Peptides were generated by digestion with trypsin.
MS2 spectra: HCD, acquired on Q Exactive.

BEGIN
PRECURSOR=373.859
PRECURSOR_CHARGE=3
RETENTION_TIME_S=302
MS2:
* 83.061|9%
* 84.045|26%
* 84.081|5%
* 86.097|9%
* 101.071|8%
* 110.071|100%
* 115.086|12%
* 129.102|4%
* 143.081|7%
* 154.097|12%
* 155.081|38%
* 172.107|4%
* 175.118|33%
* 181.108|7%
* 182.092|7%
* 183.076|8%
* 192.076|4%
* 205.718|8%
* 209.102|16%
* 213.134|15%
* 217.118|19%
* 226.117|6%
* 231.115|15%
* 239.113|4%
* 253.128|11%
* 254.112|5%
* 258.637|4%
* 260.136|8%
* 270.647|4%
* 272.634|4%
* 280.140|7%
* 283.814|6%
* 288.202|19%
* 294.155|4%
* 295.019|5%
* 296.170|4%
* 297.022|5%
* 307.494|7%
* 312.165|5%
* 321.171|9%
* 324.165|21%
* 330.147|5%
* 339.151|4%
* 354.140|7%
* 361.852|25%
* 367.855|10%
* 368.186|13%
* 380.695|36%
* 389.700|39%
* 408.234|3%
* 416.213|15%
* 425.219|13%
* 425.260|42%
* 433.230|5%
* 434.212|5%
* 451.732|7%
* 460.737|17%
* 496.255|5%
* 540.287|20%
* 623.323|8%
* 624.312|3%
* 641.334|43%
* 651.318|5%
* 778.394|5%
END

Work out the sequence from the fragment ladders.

Precursor m/z 373.859, charge 3+, neutral mass 1118.555 Da.

y series, read from the C-terminus, starting from water plus a proton (19.018):
y1 175.118: +156.100 = R
y2 288.202: +113.084 = L/I
y3 425.260: +137.058 = H
y4 540.287: +115.027 = D
y5 641.334: +101.047 = T
y6 778.394: +137.060 = H
Delta mass, final y ion to intact peptide (MH+): 341.17 = a stretch of undetermined residues

So far the sequence reads [341.17]HTDHLR, with masses in place of the unread parts. Each L may be isoleucine.

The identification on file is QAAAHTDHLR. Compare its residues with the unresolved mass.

341.17 = QAAA (calculated 341.170)
Its calculated mass is 1118.558 Da, and the precursor gives 1118.555.

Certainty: very strong
Explained peaks: 175.118 y1, 288.202 y2, 425.260 y3, 213.134 y3(2+), 540.287 y4, 270.647 y4(2+), 641.334 y5, 321.171 y5(2+), 778.394 y6, 389.700 y6(2+), 425.219 y7(2+), 283.814 y7(3+), 460.737 y8(2+), 307.494 y8(3+), 496.255 y9(2+), 408.234 y3-NH3, 623.323 y5-H2O, 624.312 y5-NH3, 312.165 y5-H2O(2+), 380.695 y6-H2O(2+), 416.213 y7-H2O(2+), 451.732 y8-H2O(2+), 182.092 b2-H2O, 183.076 b2-NH3, 253.128 b3-H2O, 254.112 b3-NH3, 324.165 b4-H2O, 231.115 b5-H2O(2+), 339.151 b7-H2O(2+), 101.071 a1, 172.107 a2, 367.855 precursor-H2O(3+), 368.186 precursor-NH3(3+), 115.086 int(AA-CO), 143.081 int(AA), 181.108 int(AH-CO), 209.102 int(AH), 239.113 int(HT), 280.140 int(AAH), 354.140 int(HTD), 84.045 Imm-Q-NH3, 86.097 Imm-L/I, 110.071 Imm-H